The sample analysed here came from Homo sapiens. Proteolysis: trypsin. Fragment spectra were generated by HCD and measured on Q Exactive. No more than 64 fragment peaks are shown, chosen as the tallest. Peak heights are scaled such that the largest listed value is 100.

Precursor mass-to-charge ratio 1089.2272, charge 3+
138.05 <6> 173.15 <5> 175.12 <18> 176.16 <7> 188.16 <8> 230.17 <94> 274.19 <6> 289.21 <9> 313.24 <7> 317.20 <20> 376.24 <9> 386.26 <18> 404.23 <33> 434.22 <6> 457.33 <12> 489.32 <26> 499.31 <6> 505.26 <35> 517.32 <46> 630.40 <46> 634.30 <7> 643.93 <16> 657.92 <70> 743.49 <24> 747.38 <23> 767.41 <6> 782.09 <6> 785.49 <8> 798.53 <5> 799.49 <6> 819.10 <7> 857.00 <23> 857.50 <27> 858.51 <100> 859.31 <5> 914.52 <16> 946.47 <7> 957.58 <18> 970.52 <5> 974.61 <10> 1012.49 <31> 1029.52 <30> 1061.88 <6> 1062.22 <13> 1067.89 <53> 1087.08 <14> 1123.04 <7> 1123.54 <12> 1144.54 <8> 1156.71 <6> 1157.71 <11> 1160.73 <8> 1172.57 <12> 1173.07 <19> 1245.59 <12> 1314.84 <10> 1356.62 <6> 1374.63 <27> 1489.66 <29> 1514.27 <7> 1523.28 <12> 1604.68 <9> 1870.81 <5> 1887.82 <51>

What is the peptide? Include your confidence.
* [+229.1629]-SSILLDVK[+229.1629]PWDDETDM[+15.9949]AQLEAC[+57.0215]VR | strong, 90%

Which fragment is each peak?
y1: 175.12
intact tag: 230.17
y2: 274.19
a1: 289.21
b1: 317.20
a2: 376.24
b2: 404.23
y3: 434.22
internal VK[+229.1629]: 457.33
a3: 489.32
b3-H2O: 499.31
y4: 505.26
b3: 517.32
b4: 630.40
y5: 634.30
b8++: 657.92
b5: 743.49
y6: 747.38
b10++: 799.49
b11++: 857.00
b11++ 13C: 857.50
b6: 858.51
b12++: 914.52
y8: 946.47
b7: 957.58
b13-NH3++: 970.52
y9-CH4SO: 1029.52
parent-CH4SO+++: 1067.89
b15++: 1087.08
y10-CH4SO: 1144.54
y11-CH4SO: 1245.59
b8: 1314.84
y12-CH4SO: 1374.63
y13-CH4SO: 1489.66
y14-CH4SO: 1604.68
y16-CH4SO: 1887.82